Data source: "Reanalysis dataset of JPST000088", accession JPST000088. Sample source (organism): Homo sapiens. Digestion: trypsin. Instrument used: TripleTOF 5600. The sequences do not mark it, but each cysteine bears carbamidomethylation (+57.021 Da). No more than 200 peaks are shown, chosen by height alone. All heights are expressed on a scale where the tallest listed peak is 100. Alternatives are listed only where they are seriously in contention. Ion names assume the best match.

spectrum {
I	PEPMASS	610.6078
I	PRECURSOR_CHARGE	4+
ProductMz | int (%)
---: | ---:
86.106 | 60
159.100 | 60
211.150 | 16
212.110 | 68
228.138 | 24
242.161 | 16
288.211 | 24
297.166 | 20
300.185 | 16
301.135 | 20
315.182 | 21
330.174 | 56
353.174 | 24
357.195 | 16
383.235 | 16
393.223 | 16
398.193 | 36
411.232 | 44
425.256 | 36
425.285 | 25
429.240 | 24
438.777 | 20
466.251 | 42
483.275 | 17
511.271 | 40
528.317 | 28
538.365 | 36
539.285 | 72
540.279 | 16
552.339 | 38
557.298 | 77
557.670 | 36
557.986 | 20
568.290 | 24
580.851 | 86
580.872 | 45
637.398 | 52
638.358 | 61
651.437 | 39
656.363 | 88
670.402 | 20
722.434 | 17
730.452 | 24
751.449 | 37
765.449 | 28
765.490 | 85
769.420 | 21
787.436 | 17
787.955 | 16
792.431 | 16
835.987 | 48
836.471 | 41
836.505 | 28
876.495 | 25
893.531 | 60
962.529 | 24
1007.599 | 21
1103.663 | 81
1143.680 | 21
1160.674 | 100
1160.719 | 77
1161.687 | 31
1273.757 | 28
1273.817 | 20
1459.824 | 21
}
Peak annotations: 228.14 is b2; 357.20 is internal WLG; 383.24 is y6++; 411.23 is b4-NH3; 425.26 is y3; 511.27 is internal IPNW; 539.29 is b5-H2O; 552.34 is y9++; 557.30 is b5; 568.29 is internal PNWLG; 580.85 is y10++; 637.40 is y11++; 638.36 is b6-H2O; 651.44 is y5; 656.36 is b6; 751.45 is b7-H2O; 765.49 is y6; 835.99 is y14++; 876.50 is y7-NH3; 893.53 is y7; 962.53 is b9-H2O; 1103.66 is y9; 1143.68 is y10-NH3; 1160.67 is y10; 1161.69 is y10 isotope; 1273.76 is y11; 1459.82 is y12
Hits: {"QVSLEVIPNWLGPLQNLLHIR": "very high"}
Molecular formula: C113H183N31O29
Explained intensity: 53%
Cleavages seen: 12 of 20
Protein: Glycosylated lysosomal membrane protein (GLMP, Q8WWB7)
Stretches of unproven order: Q1-V2, S3-E5, P8-N9, P13-L14, H19-R21